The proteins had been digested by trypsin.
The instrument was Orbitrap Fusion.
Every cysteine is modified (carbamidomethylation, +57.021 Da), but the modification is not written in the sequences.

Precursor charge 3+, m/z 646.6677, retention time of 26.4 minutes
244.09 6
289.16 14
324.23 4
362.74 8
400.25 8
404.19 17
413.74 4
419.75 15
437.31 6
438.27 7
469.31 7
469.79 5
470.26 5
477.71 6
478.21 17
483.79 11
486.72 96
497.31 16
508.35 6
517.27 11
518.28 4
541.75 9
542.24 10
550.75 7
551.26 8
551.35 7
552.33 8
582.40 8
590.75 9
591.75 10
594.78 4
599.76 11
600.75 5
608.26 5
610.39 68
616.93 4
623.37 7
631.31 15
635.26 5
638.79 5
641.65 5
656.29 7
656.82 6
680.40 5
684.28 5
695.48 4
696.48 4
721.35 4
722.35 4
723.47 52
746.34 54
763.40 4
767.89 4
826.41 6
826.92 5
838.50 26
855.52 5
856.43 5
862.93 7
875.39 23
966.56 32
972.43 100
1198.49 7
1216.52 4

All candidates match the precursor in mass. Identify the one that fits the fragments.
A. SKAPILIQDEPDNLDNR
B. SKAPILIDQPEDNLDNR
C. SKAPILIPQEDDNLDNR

The answer is B. Ion types: b and y; matched: 15 for A, 19 for B and 11 for C.

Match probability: 0.99
Peak annotations: y2 (289.16) | y3 (404.19) | y4 (517.27) | y5 (631.31) | y6 (746.34) | y7 (875.39) | y8 (972.43) | y8²⁺ (486.72) | y9²⁺ (550.75) | y10²⁺ (608.26) | y12²⁺ (721.35) | y14²⁺ (826.41) | b5 (497.31) | b6 (610.39) | b7 (723.47) | b8 (838.50) | b8²⁺ (419.75) | b9 (966.56) | b9²⁺ (483.79) | y8-H2O²⁺ (477.71) | y8-NH3²⁺ (478.21) | y9-NH3²⁺ (542.24) | y10-NH3 (1198.49) | y11-NH3²⁺ (656.29) | a5 (469.31) | a6 (582.40) | a7 (695.48) | int DQ (244.09) | int LIDQ (470.26) | int PILID (552.33) | int PEDNLD (684.28)